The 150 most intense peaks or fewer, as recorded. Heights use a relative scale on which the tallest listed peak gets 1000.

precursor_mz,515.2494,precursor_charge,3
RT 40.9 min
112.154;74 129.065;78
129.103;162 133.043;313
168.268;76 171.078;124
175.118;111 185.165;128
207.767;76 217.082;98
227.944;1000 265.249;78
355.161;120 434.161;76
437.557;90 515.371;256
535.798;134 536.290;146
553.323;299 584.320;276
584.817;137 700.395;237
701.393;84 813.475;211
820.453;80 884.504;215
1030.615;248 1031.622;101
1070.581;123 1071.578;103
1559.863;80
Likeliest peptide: TDC(+57.02)PGEALFHQLR, probability 99%
Modified residues: carbamidomethylation on C3
Monoisotopic mass: 1542.7249 Da
Intensity explained: 49%
Stretches of unproven order: T1-D2, G5-E6, H10-L12
Annotated peaks: immonium C(cam) 133.04, y1 175.12, b2 217.08, PGEA internal 355.16, y9^2+ 535.80, y4-17 536.29, y4 553.32, y10^2+ 584.32, y10^2+ isotope 584.82, y5 700.40, y5 isotope 701.39, y6 813.48, y7 884.50, y9 1070.58, y9 isotope 1071.58

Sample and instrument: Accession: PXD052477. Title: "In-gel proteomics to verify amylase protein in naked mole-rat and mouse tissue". Species in the dataset: Mus musculus and Heterocephalus glaber. Experimental condition: extract: in-gel tryptic digest. Peptides were generated by digestion with trypsin. Spectra were recorded on Orbitrap Exploris 480 using HCD fragmentation.